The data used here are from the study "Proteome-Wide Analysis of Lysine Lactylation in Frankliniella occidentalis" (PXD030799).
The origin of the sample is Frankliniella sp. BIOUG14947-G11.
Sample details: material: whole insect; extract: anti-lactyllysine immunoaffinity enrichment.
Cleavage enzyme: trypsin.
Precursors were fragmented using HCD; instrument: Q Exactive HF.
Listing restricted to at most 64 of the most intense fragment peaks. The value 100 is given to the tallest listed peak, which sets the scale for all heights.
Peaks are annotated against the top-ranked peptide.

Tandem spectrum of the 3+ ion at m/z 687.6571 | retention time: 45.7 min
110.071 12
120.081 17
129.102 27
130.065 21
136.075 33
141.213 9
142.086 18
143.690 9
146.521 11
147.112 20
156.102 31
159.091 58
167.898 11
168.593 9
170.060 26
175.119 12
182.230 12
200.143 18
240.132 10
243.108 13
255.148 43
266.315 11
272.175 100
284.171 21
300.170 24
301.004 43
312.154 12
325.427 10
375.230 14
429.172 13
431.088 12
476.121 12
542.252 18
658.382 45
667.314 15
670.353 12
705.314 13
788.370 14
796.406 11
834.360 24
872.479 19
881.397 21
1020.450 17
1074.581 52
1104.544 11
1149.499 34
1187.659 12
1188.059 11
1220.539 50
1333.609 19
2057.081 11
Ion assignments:
imm H: 110.071
y1-H2O: 129.102
imm Y: 136.075
y1: 147.112
imm W: 159.091
internal-NQ: 243.108
a2: 272.175
y2: 284.171
b2: 300.170
internal-DANQ: 429.172
y10 2+: 667.314
y5: 705.314
y12 2+: 788.370
y6: 834.360
y14 2+: 881.397
y7: 1020.450
y8: 1149.499
y9: 1220.539
y10: 1333.609
Proposed sequence: WLDANQLAEK[+58.0055]EEYEHK
Probability: 75%
Neutral mass: 2059.949 Da